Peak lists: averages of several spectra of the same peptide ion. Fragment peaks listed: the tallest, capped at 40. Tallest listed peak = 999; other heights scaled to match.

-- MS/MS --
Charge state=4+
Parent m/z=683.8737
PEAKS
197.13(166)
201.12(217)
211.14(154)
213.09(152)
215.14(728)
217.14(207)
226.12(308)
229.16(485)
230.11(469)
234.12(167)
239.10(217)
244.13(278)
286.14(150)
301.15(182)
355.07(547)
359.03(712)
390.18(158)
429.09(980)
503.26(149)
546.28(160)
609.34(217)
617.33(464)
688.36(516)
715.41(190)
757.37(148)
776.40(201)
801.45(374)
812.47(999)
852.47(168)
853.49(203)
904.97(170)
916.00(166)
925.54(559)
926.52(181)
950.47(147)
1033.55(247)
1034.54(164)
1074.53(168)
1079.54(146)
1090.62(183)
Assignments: 812.47 b7, 925.54 b8, 688.36 y6, 617.33 y5, 801.45 y7, 546.28 y4
Proposed sequence: NRIVTLDIPGKPWDTPQLAAELER
Certainty: high
Alternative assignments: none close
Matched intensity: 25%
Bond coverage: 6 of 23
Stretches of unproven order: N1-D7, P9-Q17, E21-R24

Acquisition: The material is from Escherichia coli. Fragment ions were generated by HCD.